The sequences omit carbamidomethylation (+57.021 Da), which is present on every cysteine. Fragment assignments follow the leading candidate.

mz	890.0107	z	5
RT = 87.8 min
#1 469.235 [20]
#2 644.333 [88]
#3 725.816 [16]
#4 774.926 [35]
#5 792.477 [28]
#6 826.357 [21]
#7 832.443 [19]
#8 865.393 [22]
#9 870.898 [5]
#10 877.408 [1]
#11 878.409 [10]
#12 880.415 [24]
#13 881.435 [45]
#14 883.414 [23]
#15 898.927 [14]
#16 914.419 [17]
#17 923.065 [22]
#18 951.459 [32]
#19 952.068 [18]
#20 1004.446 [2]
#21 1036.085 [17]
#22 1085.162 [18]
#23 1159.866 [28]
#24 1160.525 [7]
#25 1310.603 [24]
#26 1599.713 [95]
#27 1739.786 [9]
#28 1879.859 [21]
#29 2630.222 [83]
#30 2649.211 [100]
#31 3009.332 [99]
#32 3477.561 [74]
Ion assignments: y5 644.33, y14 1599.71, y16(2+) +VE 914.42, y26 3009.33, y30 3477.56, y30(3+) 1159.87, b16(2+) 898.93, b20(2+) 1160.53, b4-H2O 469.24, b8-H2O 880.42, b9-H2O 951.46
Peptide: EQKTPEGQAPEEIIMDQHEEVEAVEPNDSAEQVDPRDEK
Posterior probability: 0.60
Runners-up: something unlisted, 0.40

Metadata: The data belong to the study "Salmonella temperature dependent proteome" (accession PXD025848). Sample organism: Salmonella enterica subsp. enterica serovar Typhimurium str. 14028S. Experimental condition: strain: 14028s (NCTC 12023); genotype: wild type; material: whole cell lysate; treatment: growth temperature 20 °C; medium: LB medium. The proteins were cleaved with trypsin. Mass spectrometer used: Q Exactive.